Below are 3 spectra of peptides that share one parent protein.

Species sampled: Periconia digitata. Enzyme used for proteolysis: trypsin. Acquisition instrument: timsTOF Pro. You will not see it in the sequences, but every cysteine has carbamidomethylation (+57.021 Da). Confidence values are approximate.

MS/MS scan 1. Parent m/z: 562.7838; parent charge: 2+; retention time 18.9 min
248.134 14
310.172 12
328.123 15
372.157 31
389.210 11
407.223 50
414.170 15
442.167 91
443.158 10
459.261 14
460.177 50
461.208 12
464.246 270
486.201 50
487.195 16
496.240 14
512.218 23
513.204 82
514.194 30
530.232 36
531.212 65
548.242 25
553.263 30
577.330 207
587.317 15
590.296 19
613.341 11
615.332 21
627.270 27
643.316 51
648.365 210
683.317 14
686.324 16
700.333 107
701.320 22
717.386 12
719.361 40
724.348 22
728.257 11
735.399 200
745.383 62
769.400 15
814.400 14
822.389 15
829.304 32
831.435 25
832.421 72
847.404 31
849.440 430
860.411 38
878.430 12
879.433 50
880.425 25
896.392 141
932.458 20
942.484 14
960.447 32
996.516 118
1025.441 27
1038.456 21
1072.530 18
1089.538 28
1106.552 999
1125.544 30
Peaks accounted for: 310.172 -> y_2, 407.223 -> y_3, 464.246 -> y_4, 577.330 -> y_5, 648.365 -> y_6, 735.399 -> y_7, 849.440 -> y_8, 996.516 -> y_9, 548.242 -> b_5, 717.386 -> y_7-18, 831.435 -> y_8-18, 832.421 -> y_8-17, 460.177 -> b_4-17, 530.232 -> b_5-18, 531.212 -> b_5-17, 643.316 -> b_6-18, 700.333 -> b_7-18, 701.320 -> b_7-17, 960.447 -> b_9-18, 248.134 -> a_2
Call: QFNSALGPYK
Estimated confidence: secure

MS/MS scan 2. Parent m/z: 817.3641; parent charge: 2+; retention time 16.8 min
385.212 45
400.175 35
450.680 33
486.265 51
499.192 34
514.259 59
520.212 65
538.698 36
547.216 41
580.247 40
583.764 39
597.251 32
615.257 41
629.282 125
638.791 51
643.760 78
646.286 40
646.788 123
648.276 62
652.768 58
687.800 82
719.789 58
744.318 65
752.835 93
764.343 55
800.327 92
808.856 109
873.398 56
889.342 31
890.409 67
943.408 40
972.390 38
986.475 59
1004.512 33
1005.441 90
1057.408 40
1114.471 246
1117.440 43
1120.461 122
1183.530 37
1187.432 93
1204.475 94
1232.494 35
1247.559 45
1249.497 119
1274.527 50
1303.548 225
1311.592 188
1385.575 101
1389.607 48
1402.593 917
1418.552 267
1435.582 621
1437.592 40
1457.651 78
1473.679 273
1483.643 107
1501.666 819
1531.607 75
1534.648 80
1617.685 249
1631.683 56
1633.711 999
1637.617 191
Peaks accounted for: 520.212 -> y_4, 648.276 -> y_5, 890.409 -> y_7, 1005.441 -> y_8, 1120.461 -> y_9, 1249.497 -> y_10, 1435.582 -> y_11, 1534.648 -> y_12, 514.259 -> b_4, 629.282 -> b_5, 744.318 -> b_6, 986.475 -> b_8, 1274.527 -> b_10, 1402.593 -> b_11, 1501.666 -> b_12, 873.398 -> y_7-17, 1232.494 -> y_10-17, 1418.552 -> y_11-17, 1385.575 -> b_11-17, 1483.643 -> b_12-18, 486.265 -> a_4, 808.856 -> precursor-17(2+), 1633.711 -> precursor
Call: VVWEDDKNQCQVN
Estimated confidence: secure

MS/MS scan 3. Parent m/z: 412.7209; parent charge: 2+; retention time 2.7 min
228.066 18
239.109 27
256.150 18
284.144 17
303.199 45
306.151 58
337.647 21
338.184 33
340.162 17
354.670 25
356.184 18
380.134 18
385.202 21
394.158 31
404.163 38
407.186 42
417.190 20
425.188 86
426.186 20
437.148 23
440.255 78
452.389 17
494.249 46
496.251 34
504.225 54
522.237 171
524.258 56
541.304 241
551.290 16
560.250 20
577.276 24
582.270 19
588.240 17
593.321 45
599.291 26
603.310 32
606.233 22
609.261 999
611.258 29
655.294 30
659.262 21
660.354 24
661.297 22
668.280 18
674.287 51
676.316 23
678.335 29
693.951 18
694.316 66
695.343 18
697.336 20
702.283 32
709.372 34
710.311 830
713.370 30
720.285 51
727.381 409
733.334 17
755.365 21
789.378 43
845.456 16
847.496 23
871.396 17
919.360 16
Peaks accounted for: 303.199 -> y_3, 440.255 -> y_4, 541.304 -> y_5, 727.381 -> y_6, 284.144 -> b_2, 522.237 -> b_4, 678.335 -> b_6, 709.372 -> y_6-18, 504.225 -> b_4-18, 603.310 -> b_5-18, 494.249 -> a_4, 425.188 -> int WTH, 524.258 -> int WTHV
Call: PWTHVGK
Estimated confidence: probable

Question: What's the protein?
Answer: Glutamate dehydrogenase (PDIGIT_LOCUS11818, A0A9W4UM32).

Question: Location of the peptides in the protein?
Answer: VVWEDDKNQCQVN (50-62), QFNSALGPYK (68-77), PWTHVGK (298-304).

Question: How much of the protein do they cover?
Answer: Coverage 7% (30/451 residues).